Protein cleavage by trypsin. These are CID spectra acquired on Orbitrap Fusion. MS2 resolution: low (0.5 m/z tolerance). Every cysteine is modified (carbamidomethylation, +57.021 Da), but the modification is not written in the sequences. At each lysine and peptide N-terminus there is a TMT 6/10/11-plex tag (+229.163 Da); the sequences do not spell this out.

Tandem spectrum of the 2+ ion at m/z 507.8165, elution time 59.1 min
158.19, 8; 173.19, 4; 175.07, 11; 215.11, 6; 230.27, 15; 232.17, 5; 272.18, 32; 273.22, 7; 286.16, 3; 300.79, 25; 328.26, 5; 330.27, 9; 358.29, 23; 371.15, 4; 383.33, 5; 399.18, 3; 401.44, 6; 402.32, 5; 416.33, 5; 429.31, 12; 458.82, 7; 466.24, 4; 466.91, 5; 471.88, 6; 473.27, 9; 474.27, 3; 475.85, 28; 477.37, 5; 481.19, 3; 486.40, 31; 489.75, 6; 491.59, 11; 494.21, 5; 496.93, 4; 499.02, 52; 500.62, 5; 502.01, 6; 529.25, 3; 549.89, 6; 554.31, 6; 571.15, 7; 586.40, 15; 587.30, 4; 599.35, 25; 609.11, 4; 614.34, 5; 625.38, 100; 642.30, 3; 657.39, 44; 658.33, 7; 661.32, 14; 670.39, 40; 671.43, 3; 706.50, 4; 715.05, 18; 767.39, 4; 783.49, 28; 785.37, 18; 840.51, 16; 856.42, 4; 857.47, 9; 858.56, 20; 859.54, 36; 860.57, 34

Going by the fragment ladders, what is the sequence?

The neutral mass of the precursor (m/z 507.8165, 2+) is 1013.618 Da.

y series, reading in from the C-terminus, initial value water plus a proton (19.018):
y1 175.07: +156.05 = R
y2 232.17: +57.10 = G
y4 416.33: +184.16 = a gap that could be A + L/I, or P + S
y5 529.25: +112.92 = L/I
y6 586.40: +57.15 = G
y7 657.39: +70.99 = A
The last y ion falls 357.24 short of MH+, which corresponds to Q with the terminal +229.16

b series, N-terminal residue first, counted from a proton (1.007):
b1 358.29: +357.28 = Q with the terminal +229.16
b2 429.31: +71.02 = A
b3 486.40: +57.09 = G
b4 599.35: +112.95 = L/I
b5 670.39: +71.04 = A
b6 783.49: +113.10 = L/I
b7 840.51: +57.02 = G
Delta (MH+ - H2O - last b): 156.11 = R

Peptide matched to the spectrum: QAGIAIGR, computed mass 1013.618 Da. The steps do not tell L from I, so the letters chosen there are not shown by the ladders.

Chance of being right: 99%
Fragment ions: 175.07 [y1]; 215.11 [y2-NH3]; 232.17 [y2]; 328.26 [y3-NH3]; 330.27 [a1]; 358.29 [b1]; 416.33 [y4]; 429.31 [b2]; 486.40 [b3]; 499.02 [precursor-H2O^2+]; 529.25 [y5]; 586.40 [y6]; 587.30 [y6 isotope]; 599.35 [b4]; 657.39 [y7]; 658.33 [y7 isotope]; 670.39 [b5]; 671.43 [b5 isotope]; 783.49 [b6]; 840.51 [b7]